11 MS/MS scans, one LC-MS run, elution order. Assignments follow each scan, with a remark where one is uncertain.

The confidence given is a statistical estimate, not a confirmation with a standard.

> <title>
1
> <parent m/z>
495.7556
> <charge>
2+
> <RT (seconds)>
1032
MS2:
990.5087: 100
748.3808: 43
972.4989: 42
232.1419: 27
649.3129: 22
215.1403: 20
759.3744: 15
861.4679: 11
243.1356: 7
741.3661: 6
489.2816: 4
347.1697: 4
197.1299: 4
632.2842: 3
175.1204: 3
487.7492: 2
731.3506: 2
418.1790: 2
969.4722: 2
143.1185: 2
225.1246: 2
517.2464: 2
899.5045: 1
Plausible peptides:
#1 EIVC[Carbamidomethyl]K[Methyl]DGR: 0.90
Modifications: carbamidomethylation on C4 and methylation on K5; Matched intensity: 84%; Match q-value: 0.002; Observed mass: 989.497 Da; Order taken from the database: none
Peak labels: y1 175.1204, y2 232.1419, y3 347.1697, y4 489.2816, y5 649.3129, y6 748.3808, y7 861.4679, b2 243.1356, b6 759.3744, y5-NH3 632.2842, y6-NH3 731.3506, b2-H2O 225.1246, b6-H2O 741.3661, a2 215.1403, prec 990.5087, int(C[Carbamidomethyl]K[Methyl]D) 418.1790, int(VC[Carbamidomethyl]K[Methyl]D) 517.2464

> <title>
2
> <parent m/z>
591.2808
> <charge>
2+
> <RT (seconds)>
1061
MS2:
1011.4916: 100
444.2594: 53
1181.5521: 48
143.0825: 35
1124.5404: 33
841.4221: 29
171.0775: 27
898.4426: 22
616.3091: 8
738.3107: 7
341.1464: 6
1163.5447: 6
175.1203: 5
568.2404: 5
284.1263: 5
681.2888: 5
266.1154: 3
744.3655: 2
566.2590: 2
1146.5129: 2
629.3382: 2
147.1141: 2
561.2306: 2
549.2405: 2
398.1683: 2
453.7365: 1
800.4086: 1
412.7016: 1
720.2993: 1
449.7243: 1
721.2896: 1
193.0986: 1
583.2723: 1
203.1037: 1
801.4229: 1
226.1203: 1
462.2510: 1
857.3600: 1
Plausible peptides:
#1 GP[Oxidation]P[Oxidation]GPQGDP[Oxidation]GVR: 0.75
Observed mass: 1180.547 Da
Peak labels: y1 175.1203, y4 444.2594, y6 616.3091, y7 744.3655, y8 841.4221, y9 898.4426, y9^2+ 449.7243, y10 1011.4916, y11 1124.5404, b2 171.0775, b3 284.1263, b4 341.1464, b6 566.2590, b8 738.3107, y8-NH3^2+ 412.7016, b3-H2O 266.1154, b8-H2O 720.2993, b8-NH3 721.2896, a2 143.0825, int(PQ) 226.1203, int(PQGD) 398.1683, int(P[Oxidation]GPQGD) 568.2404

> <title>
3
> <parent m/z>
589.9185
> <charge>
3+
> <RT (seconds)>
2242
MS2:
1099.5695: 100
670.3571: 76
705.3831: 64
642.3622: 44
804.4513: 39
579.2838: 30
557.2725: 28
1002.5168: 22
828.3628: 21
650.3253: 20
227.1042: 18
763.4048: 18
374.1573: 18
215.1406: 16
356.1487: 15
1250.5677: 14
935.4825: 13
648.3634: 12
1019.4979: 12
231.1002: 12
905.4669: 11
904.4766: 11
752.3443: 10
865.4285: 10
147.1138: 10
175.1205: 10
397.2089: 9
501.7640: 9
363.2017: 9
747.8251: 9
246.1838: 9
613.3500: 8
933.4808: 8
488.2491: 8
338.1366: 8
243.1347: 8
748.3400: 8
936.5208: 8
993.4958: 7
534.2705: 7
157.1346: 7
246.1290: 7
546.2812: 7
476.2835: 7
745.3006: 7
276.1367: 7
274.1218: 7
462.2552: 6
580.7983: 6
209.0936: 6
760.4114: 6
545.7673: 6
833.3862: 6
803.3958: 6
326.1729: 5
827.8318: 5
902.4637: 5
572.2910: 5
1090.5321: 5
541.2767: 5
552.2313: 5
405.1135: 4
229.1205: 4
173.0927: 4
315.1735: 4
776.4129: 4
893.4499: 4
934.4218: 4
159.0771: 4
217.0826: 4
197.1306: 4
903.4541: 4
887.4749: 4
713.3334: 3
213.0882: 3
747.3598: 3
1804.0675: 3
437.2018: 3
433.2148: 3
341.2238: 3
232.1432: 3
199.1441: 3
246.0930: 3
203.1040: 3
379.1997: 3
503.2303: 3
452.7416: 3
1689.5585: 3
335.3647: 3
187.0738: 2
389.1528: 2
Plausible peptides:
#1 LC[Carbamidomethyl]N[Deamidated]EC[Carbamidomethyl]ADGSFHLSTR: 0.90
Modifications: carbamidomethylation on C2, deamidation on N3 and carbamidomethylation on C5; Matched intensity: 13%; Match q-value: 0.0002; Observed mass: 1766.734 Da; Order taken from the database: G8-S9, S13-T14
Peak labels: y1 175.1205, y3 363.2017, y4 476.2835, y5 613.3500, y6 760.4114, y8 904.4766, y8^2+ 452.7416, y9 1019.4979, y10 1090.5321, y10^2+ 545.7673, y11 1250.5677, y13^2+ 747.8251, y14^2+ 827.8318, y14^3+ 552.2313, b2 274.1218, b3 389.1528, a2 246.1290

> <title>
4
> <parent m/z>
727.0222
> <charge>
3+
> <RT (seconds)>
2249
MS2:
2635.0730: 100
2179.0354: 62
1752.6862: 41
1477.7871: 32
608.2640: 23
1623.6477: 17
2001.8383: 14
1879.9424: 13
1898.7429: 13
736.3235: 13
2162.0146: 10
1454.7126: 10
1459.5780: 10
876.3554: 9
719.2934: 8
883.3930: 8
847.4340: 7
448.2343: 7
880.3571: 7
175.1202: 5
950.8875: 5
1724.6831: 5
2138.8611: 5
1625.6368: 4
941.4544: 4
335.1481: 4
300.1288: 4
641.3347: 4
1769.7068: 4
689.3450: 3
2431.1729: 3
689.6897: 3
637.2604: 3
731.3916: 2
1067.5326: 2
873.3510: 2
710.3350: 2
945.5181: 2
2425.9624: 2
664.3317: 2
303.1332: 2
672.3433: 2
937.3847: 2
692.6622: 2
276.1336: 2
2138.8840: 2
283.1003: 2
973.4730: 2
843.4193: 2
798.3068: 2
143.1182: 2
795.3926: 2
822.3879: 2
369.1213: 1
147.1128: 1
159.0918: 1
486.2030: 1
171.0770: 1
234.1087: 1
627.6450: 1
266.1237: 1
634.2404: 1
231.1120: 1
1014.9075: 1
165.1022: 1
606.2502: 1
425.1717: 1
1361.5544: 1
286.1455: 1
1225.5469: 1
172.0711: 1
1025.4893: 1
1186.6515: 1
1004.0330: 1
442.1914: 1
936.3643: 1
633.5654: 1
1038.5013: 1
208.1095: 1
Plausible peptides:
#1 NGQWSEPPK[Methyl]C[Carbamidomethyl]LHPC[Carbamidomethyl]VISR: 0.35
Observed mass: 2178.045 Da
Peak labels: y1 175.1202, y6 731.3916, y12 1477.7871, y14^2+ 847.4340, y15 1879.9424, b2 172.0711, b3 300.1288, b9 1038.5013, immonium W 159.0918

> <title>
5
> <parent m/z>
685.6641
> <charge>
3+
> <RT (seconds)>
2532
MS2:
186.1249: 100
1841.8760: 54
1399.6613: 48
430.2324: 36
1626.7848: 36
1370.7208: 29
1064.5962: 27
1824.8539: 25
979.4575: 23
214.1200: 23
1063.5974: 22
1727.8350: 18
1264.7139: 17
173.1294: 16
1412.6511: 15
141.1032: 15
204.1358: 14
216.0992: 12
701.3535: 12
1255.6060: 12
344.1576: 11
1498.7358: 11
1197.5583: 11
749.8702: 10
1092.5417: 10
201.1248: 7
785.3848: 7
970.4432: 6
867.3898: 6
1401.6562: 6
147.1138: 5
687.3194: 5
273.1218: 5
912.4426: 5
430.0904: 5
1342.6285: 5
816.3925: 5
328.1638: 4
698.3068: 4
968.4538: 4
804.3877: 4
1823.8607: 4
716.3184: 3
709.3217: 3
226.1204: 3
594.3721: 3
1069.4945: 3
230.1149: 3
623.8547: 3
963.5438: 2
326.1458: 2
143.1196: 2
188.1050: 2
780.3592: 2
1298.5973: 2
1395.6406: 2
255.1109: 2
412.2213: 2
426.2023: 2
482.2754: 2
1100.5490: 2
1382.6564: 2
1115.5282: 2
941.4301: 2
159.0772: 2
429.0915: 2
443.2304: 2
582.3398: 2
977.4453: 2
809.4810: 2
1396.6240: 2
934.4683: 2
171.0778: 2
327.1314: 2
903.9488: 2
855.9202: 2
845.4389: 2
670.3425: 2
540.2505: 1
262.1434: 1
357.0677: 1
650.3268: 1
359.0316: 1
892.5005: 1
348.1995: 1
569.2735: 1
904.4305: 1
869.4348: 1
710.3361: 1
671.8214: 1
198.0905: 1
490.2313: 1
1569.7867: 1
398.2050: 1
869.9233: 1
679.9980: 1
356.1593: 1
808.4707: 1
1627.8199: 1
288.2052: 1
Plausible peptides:
#1 [Carbamidomethyl]-GVNTGAVGSYIYDRDPEGK: 0.70
Observed mass: 2053.970 Da
Peak labels: y1 147.1138, y2 204.1358, y4 430.2324, y7 816.3925, y8 979.4575, y8^2+ 490.2313, y9 1092.5417, y10 1255.6060, y11 1342.6285, y11^2+ 671.8214, y12 1399.6613, y13 1498.7358, y13^2+ 749.8702, y14^2+ 785.3848, y15 1626.7848, y16 1727.8350, y17 1841.8760, b2 214.1200, b3 328.1638, y4-H2O 412.2213, y17-H2O 1823.8607, y17-NH3 1824.8539, y17-H2O^2+ 912.4426, b6-NH3 540.2505, b15-H2O^2+ 804.3877, a2 186.1249, prec-NH3^3+ 679.9980, int(TG) 159.0772, int(NT-CO) 188.1050, int(NT-H2O) 198.0905, int(NT) 216.0992, int(TGA) 230.1149, int(NTG-H2O) 255.1109, int(NTG) 273.1218, int(NTGA) 344.1576

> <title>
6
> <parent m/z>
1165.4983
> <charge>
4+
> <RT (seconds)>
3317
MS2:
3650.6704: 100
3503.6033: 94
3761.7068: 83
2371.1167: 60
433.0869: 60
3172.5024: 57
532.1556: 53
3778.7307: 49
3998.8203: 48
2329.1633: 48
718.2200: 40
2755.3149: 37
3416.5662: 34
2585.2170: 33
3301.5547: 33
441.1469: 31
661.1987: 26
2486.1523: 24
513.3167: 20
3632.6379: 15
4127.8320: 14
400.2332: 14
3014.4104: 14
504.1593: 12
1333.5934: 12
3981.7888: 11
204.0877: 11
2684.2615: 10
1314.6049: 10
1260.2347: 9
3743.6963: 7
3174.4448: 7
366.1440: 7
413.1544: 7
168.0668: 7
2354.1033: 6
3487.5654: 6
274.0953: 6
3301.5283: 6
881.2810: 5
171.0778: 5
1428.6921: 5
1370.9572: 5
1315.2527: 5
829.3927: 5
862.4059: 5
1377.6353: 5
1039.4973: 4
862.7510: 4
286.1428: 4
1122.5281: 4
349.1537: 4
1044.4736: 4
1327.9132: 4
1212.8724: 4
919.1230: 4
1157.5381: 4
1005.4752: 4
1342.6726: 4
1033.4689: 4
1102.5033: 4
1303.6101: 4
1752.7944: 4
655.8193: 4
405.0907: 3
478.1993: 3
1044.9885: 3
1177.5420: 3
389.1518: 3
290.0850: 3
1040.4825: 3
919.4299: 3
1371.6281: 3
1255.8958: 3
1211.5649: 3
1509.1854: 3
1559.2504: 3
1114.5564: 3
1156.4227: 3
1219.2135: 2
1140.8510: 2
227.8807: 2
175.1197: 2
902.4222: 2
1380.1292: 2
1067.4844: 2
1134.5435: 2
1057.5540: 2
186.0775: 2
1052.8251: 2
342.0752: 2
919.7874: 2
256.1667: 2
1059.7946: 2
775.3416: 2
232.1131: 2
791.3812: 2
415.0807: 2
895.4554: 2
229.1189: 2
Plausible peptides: no reliable match
Observed mass: 4657.964 Da

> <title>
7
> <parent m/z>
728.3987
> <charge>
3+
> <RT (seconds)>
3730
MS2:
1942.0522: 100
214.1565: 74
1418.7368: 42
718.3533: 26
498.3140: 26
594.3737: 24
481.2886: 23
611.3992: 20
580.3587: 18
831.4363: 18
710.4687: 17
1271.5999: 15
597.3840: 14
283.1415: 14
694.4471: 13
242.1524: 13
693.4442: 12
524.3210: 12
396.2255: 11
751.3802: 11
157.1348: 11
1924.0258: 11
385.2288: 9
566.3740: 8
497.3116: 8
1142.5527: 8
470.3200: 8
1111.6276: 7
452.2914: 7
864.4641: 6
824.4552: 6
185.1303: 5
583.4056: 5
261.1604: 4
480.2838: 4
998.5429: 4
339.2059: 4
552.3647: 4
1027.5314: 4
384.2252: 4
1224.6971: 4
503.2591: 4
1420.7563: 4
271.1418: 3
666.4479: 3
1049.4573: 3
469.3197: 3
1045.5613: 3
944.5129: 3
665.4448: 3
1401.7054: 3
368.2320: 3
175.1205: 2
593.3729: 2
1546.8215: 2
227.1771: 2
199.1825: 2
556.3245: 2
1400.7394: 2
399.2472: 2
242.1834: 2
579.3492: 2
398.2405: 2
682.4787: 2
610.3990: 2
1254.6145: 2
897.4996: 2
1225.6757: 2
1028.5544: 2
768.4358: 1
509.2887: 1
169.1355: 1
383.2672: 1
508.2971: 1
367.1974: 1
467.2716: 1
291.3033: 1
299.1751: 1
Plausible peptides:
#1 [Carbamidomethyl]-ALPGQLKPFETLLSQNQGGK: 0.70
Observed mass: 2182.174 Da
Peak labels: y3 261.1604, y5 503.2591, y7 718.3533, y8 831.4363, y9 944.5129, y10 1045.5613, y13 1418.7368, y14 1546.8215, y18 1942.0522, b2 242.1524, b3 339.2059, b4 396.2255, y10-NH3 1028.5544, y13-H2O 1400.7394, y13-NH3 1401.7054, y18-H2O 1924.0258, b14-NH3^2+ 768.4358, a2 214.1565, a4 368.2320, int(LL-CO) 199.1825, int(LL) 227.1771, int(PGQ) 283.1415, int(GQL) 299.1751, int(PGQLK) 524.3210

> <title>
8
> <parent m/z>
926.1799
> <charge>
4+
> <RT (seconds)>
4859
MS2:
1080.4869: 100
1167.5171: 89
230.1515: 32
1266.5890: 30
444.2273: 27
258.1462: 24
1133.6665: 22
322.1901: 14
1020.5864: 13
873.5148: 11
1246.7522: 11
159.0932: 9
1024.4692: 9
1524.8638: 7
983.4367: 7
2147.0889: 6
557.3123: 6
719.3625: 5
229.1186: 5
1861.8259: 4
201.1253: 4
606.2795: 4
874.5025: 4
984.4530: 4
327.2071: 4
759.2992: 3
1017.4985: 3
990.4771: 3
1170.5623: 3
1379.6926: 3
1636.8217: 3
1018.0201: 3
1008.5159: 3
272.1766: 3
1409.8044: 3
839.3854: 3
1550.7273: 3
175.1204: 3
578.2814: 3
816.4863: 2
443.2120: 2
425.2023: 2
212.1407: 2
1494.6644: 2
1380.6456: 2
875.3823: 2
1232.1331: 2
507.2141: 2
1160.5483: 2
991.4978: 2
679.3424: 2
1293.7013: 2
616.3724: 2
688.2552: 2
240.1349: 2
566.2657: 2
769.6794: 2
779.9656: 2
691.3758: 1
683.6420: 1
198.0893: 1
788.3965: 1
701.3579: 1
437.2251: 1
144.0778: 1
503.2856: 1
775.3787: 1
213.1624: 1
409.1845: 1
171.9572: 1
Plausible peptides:
#1 [Carbamidomethyl]-SLWIGYSFLMHTAAGDEGGGQSLVSPGSC[Carbamidomethyl]LEDFR: 0.40
Observed mass: 3700.690 Da
Peak labels: y1 175.1204, y2 322.1901, y4 566.2657, y5 679.3424, y6 839.3854, y8 983.4367, y9 1080.4869, y10 1167.5171, y11 1266.5890, b2 258.1462, b3 444.2273, b4 557.3123, b2-H2O 240.1349, a2 230.1515, int(SL) 201.1253, int(LV) 213.1624, immonium W 159.0932

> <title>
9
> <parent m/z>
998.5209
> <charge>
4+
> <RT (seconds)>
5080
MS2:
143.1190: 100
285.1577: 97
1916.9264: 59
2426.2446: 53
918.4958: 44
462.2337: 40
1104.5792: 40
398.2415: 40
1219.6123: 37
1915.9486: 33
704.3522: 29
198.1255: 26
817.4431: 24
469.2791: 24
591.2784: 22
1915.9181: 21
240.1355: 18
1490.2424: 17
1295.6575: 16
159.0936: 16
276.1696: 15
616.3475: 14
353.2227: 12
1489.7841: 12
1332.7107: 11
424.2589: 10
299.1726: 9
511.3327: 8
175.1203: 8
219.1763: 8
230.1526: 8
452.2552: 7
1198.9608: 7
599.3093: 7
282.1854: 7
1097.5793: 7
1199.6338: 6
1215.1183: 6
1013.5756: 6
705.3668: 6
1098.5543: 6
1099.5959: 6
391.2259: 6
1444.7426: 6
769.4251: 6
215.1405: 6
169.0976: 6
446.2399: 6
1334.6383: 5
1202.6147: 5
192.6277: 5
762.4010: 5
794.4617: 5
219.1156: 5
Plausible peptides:
#1 [Carbamidomethyl]-LNLAFVANLFNKYPALTKPENQDIDWTLLEGETR: 0.40
Observed mass: 3990.054 Da
Peak labels: y1 175.1203, y2 276.1696, y4 462.2337, y5 591.2784, y6 704.3522, y7 817.4431, y8 918.4958, y9 1104.5792, y10 1219.6123, y11 1332.7107, y16 1915.9181, y21 2426.2446, y25^2+ 1489.7841, b2 285.1577, b3 398.2415, b4 469.2791, b5 616.3475, b9 1013.5756, b4-NH3 452.2552, b7-NH3 769.4251, a1 143.1190, int(PA) 169.0976, int(LT) 215.1405, int(AF) 219.1156, int(TK) 230.1526, int(PAL) 282.1854, int(NLA) 299.1726, int(NLAF) 446.2399, immonium W 159.0936

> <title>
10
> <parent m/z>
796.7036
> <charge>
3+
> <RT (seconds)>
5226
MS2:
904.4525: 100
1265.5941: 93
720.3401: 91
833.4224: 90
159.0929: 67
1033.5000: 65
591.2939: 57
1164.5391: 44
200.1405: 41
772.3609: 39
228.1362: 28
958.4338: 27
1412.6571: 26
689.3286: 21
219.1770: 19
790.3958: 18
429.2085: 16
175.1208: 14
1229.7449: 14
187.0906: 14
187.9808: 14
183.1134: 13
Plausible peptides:
#1 [Carbamidomethyl]-VASNPYTWFTMEALEETWR: 0.65
Observed mass: 2387.089 Da
Peak labels: y1 175.1208, y4 591.2939, y5 720.3401, y6 833.4224, y7 904.4525, y8 1033.5000, y9 1164.5391, y10 1265.5941, y11 1412.6571, b2 228.1362, b4 429.2085, b6 689.3286, b7-H2O 772.3609, b8-H2O 958.4338, a2 200.1405, immonium W 159.0929

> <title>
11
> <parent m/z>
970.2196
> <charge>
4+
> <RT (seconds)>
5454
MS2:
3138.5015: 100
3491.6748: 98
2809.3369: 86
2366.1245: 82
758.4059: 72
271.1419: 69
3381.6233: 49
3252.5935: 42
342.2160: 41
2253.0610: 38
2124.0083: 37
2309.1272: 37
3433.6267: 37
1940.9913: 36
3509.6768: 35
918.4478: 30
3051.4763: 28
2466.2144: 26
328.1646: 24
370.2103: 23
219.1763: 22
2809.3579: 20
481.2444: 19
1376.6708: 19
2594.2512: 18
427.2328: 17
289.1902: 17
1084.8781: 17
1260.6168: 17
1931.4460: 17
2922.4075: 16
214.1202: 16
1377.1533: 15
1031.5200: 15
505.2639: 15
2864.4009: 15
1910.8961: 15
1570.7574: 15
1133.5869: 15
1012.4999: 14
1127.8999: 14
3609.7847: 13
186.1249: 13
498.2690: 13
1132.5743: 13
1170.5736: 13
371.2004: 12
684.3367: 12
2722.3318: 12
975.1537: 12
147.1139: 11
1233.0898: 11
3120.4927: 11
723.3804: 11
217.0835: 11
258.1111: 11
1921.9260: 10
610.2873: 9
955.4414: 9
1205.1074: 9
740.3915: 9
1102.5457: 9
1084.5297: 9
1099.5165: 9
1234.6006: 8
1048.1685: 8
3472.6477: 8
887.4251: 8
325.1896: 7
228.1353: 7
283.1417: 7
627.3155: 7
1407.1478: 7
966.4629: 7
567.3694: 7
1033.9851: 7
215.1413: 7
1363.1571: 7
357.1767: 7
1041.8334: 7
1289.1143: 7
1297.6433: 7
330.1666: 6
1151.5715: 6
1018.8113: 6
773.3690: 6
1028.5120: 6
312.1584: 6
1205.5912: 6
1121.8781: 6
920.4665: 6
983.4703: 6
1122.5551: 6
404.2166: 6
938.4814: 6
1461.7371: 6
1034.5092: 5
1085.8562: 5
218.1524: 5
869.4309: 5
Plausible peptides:
#1 VGNVQELSELSEQVLETLHDAMH[Carbamidomethyl]ETLC[Carbamidomethyl]PGVTDAAK: 0.30
#2 VGNVQELSELSEQVLETLH[Carbamidomethyl]DAMHETLC[Carbamidomethyl]PGVTDAAK: 0.30
#3 VGNVQELSELSEQVLE[Carbamidomethyl]TLHDAMHETLC[Carbamidomethyl]PGVTDAAK: 0.05
These differ only in where the modification sits.
Observed mass: 3876.849 Da
Peak labels under the best match: y1 147.1139, y2 218.1524, y3 289.1902, y4 404.2166, y5 505.2639, y8 758.4059, y9 918.4478, y10 1031.5200, y11 1132.5743, y17^2+ 955.4414, y19 2124.0083, y20 2253.0610, y21 2366.1245, y22^2+ 1233.0898, y24 2722.3318, y25 2809.3369, y26 2922.4075, y26^2+ 1461.7371, y27 3051.4763, y28 3138.5015, y29^3+ 1084.5297, b3 271.1419, b4 370.2103, b5 498.2690, b6 627.3155, b7 740.3915, b27 3120.4927, y8-NH3^2+ 371.2004, y31-NH3 3491.6748, b5-NH3 481.2444, b6-NH3 610.2873, b7-NH3 723.3804, b9-H2O 938.4814, b20-NH3^2+ 1102.5457, a4 342.2160, int(NV-CO) 186.1249, int(NV) 214.1202, int(TL) 215.1413, int(SE) 217.0835, int(VQ) 228.1353, int(QE) 258.1111, int(ELS-H2O) 312.1584, int(ELS) 330.1666, int(VQE) 357.1767, y11 isotope 1133.5869

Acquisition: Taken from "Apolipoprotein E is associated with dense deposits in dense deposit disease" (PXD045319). The sample comes from Homo sapiens. FFPE kidney sections; glomeruli laser-microdissected, heat-extracted in Tris/zwittergent, reduced (TCEP), alkylated, trypsin/LysC digested; nanoLC C18 80-min gradient, DDA on Orbitrap Exploris 480 or Q Exactive HF. Conditions of this sample: material: laser-microdissected glomeruli (FFPE kidney biopsy); clinical group: C3 glomerulonephritis. Enzyme: trypsin.